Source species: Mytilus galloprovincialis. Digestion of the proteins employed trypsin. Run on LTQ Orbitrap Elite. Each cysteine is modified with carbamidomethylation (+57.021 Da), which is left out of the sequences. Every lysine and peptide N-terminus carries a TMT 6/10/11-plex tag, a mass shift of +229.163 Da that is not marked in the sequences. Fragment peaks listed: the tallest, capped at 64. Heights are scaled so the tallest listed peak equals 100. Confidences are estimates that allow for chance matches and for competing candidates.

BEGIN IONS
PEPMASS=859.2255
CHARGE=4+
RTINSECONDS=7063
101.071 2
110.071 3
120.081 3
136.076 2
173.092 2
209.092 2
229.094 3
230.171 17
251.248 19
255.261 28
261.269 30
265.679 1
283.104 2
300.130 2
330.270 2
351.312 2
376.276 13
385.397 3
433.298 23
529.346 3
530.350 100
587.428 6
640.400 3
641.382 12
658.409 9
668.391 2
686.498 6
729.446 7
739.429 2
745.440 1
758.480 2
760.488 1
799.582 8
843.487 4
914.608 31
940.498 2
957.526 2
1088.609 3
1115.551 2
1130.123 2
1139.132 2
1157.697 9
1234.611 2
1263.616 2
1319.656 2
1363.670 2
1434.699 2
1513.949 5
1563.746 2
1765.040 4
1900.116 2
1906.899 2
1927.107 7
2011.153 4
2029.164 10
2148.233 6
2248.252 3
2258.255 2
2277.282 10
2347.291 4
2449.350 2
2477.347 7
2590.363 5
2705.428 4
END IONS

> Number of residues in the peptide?
23 residues in total.

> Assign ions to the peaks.
y3 at 530.35 | b4 at 914.61 | y2 at 433.30 | intact tag at 230.17 | y1 at 376.28 | y4-17 at 641.38 | b12 at 2029.16 | b14 at 2277.28 | y4 at 658.41 | b7 at 1157.70 | b3 at 799.58 | b16 at 2477.35 | y5 at 729.45 | b2 at 686.50 | b1 at 587.43 | b12-18 at 2011.15 | b10 at 1765.04 | b18 at 2705.43 | y6 at 843.49 | y4-18 at 640.40 | int NN at 229.09 | F immonium at 120.08 | b13^2+ at 1088.61 | int TA at 173.09 | int NNA at 300.13 | Y immonium at 136.08 | b14^2+ at 1139.13 | b14-18^2+ at 1130.12 | a16 at 2449.35 | Q immonium at 101.07 | y7 at 957.53 | y7-17 at 940.50 | y3^2+ at 265.68

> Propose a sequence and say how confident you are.
KVIN(deam)GADKYSYTFTAENNAQPGK (0.99)

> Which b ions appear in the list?
b1, b2, b3, b4, b7, b10, b12, b13, b14, b16 and b18.